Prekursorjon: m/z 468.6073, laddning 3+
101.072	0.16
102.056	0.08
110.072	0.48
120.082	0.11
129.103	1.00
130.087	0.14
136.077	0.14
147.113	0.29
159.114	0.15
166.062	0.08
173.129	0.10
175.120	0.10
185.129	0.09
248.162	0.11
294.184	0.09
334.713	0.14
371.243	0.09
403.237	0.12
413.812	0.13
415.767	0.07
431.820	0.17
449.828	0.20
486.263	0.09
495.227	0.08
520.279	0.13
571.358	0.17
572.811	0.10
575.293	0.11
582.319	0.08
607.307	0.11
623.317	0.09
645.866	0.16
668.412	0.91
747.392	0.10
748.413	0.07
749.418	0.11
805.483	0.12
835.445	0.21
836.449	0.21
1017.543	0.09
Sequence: IKEDIHPSLPVR
Assignment confidence: 0.99
Theoretical neutral mass: 1402.7932 Da
Precursor error: +4.9 ppm
Explained intensity: 39%
Cleavages seen: 7 of 11
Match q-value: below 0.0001
Protein match: Glutamate--tRNA ligase, mitochondrial (MSE1, P48525)
Neutral mass: 1402.800 Da
Stretches of unproven order: K2-D4, S8-L9, P10-V11
Peak assignments: imm(E) = 102.056, imm(H) = 110.072, y1 = 175.120, y6++ = 334.713, y3 = 371.243, y7++ = 403.237, b4 = 486.263, EDIH internal = 495.227, y5 = 571.358, y10-H2O++ = 572.811, b5-NH3 = 582.319, y11++ = 645.866, y6 = 668.412, y7 = 805.483

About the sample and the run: Sample from Saccharomyces cerevisiae. Recorded for this sample: material: mitochondria; genotype: wild type; method: Orbitrap Exploris 480, DDA positive mode. The proteins underwent trypsin digestion. Note that fragmentation was by HCD.